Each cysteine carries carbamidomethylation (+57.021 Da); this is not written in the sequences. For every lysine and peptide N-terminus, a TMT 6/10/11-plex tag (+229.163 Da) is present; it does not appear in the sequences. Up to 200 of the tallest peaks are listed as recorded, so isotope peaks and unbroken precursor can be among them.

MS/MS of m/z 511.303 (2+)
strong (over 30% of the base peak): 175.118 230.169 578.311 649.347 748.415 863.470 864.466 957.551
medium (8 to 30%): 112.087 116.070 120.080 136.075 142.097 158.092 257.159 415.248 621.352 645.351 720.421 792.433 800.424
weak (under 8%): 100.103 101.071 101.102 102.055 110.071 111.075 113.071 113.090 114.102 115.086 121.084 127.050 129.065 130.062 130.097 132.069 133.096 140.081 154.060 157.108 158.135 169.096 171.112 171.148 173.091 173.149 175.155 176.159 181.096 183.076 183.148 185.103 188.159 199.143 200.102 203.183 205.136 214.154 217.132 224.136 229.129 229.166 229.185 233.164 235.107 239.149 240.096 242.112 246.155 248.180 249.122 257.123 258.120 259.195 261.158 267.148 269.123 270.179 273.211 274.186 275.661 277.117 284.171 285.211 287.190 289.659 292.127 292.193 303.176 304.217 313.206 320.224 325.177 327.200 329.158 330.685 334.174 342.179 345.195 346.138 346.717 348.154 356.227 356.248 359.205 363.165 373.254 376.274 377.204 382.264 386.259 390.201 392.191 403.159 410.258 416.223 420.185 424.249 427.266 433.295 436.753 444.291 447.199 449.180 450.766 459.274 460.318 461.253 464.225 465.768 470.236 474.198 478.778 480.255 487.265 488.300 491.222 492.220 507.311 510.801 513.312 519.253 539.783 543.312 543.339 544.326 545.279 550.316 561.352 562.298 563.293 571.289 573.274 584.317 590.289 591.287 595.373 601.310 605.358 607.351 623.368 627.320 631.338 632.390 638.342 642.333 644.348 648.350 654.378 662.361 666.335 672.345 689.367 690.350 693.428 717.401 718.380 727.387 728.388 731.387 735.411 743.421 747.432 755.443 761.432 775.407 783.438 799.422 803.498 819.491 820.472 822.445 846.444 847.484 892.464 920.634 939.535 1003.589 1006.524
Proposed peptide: GQYAVVR [0.99]
Modified residues: only the fixed ones; Molecular formula: C43[13C]4H77N12[15N]O12; Calculated monoisotopic mass: 1020.5919 Da; Matched intensity: 46%; Source protein: non-specific serine/threonine protein kinase (NEMVEDRAFT_v1g117995, A7SH03); Location: 2-8; Organism: Nematostella vectensis; Residues the ladder does not order: none
Matched peaks:
y_1: 175.118
b_4: 649.347
b_5: 748.415
intact tag: 230.169
b_3: 578.311
b_2: 415.248
y_1-NH3: 158.092
y_2-NH3: 257.159
Imm-Y: 136.075
a_5: 720.421
Imm-R-NH3: 112.087
a_4: 621.352
b_1: 287.190
y_5: 607.351
a_3: 550.316
Imm-Q: 101.071
y_2: 274.186
b_6: 847.484
y_4: 444.291
y_1-H2O: 157.108
VV-CO internal: 171.148
y_6: 735.411
y_3-NH3: 356.227
a_6: 819.491
VV internal: 199.143
a_1: 259.195
y_3: 373.254
YAV internal: 334.174
YA internal: 235.107
y_6-NH3: 718.380
AVV internal: 270.179
QYA internal: 363.165
QY internal: 292.127
AV internal: 171.112
y_4-NH3: 427.266
b_5-NH3: 731.387
Imm-R-NH3 13C: 113.090
b_4-H2O: 631.338

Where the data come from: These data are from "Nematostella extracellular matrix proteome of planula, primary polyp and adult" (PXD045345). organism=Nematostella vectensis. The sample: material: decellularized mesoglea (extracellular matrix). Protein cleavage by trypsin. Instrument used: Q Exactive.